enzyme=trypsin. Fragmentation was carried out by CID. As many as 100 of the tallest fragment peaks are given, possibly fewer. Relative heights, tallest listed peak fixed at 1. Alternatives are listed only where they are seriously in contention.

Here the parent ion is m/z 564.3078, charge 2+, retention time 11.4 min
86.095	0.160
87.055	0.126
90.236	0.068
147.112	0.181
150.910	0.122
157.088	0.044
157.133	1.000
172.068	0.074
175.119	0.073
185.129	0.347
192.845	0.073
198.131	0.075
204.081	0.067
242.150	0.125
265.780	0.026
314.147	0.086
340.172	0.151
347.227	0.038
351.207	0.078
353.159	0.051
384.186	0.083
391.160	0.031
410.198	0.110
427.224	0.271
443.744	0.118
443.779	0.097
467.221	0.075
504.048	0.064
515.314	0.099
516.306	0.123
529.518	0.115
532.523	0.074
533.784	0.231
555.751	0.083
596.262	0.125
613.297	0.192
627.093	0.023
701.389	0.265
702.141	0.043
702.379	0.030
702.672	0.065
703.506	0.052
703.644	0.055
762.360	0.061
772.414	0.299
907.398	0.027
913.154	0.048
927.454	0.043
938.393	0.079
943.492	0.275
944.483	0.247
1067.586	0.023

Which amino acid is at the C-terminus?
Lysine, symbol K.

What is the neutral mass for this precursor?
Multiplying (m/z − 1.00728) by 2 gives a neutral mass of 1126.601 Da.

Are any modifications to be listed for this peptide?
No, nothing to report.

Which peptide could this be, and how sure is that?
1) AIGNAGEPASIK | 99%

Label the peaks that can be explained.
imm L/I (86.095) | imm N (87.055) | y1 (147.112) | a2 (157.133) | b2 (185.129) | b3 (242.150) | y3 (347.227) | b5-NH3 (410.198) | b5 (427.224) | y9^2+ (443.744) | b6-NH3 (467.221) | y5 (515.314) | b7-NH3 (596.262) | b7 (613.297) | y7 (701.389) | y8 (772.414) | y10 (943.492)

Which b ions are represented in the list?
b2, b3, b5 and b7.

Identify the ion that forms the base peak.
The ion a2 accounts for m/z 157.133: the first 2 residues (AI), charge 1+, minus CO.

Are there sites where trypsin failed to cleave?
None present.